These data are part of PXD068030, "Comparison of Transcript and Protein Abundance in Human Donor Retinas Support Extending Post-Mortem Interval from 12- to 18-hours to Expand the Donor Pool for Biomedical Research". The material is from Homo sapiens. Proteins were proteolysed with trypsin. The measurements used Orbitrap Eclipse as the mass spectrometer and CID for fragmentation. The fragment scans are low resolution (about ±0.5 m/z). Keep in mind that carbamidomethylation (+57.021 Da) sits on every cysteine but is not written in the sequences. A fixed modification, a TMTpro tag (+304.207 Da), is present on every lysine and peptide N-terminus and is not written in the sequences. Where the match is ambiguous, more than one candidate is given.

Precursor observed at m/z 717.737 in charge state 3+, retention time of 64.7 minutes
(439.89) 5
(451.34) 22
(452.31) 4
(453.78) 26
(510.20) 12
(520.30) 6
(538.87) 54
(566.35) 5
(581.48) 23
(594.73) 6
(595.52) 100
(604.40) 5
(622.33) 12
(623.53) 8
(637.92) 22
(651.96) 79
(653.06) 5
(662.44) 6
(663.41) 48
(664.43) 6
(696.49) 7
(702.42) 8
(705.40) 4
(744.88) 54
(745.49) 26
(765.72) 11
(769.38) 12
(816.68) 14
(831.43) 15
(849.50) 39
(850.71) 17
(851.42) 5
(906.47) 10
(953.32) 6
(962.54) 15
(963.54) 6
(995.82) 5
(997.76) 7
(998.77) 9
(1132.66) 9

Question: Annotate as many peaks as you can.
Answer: 451.34 y1, 452.31 y1 13C, 453.78 b5^2+, 510.20 b6^2+, 566.35 y2, 595.52 b8^2+, 604.40 b3-H2O, 622.33 b3, 651.96 b9^2+, 663.41 y3, 664.43 y3 13C, 702.42 y4-H2O, 744.88 b11^2+, 765.72 y11^2+, 769.38 b4, 831.43 y5-H2O, 849.50 y5, 851.42 b13^2+, 906.47 b5, 962.54 y6, 963.54 y6 13C, 1132.66 y8

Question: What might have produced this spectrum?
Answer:
1. TSEFHLGLIEGPDK 0.99

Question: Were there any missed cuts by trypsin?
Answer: No, none.

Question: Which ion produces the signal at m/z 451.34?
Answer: That peak, m/z 451.34, is y1: the last residue (K), charge 1+.